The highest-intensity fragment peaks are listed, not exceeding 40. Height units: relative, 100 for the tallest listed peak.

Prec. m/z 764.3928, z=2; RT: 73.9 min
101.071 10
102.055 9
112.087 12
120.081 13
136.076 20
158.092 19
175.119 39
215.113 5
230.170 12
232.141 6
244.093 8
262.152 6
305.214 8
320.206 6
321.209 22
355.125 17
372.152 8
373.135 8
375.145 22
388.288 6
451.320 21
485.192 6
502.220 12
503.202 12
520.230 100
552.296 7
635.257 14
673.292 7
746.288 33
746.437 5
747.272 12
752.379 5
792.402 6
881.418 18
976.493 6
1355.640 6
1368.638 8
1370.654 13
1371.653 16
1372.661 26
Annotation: 175.119 y1 +R, 552.296 y4 +MVF, 752.379 y6 +AE, 881.418 y7 +E, 976.493 b7, 158.092 y1-NH3, 102.055 imm. E, 112.087 imm. R-NH3, 120.081 imm. F, 305.214 tag ion
Putative peptide: [+304.2071]-GLGDEAEMVFR (90%)
Mods: a TMTpro tag on the N-terminus
Molecular formula: C60[13C]7H107N15[15N]2O21S
Calculated mass: 1526.7724 Da
Cleavages seen: 4 of 10
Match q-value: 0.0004
Measured neutral mass: 1526.771 Da

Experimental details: Material from Arabidopsis thaliana was analysed. Experimental condition: material: seedlings; medium: MS solid medium. Protease used: trypsin. Which instrument and fragmentation? Q Exactive HF and HCD.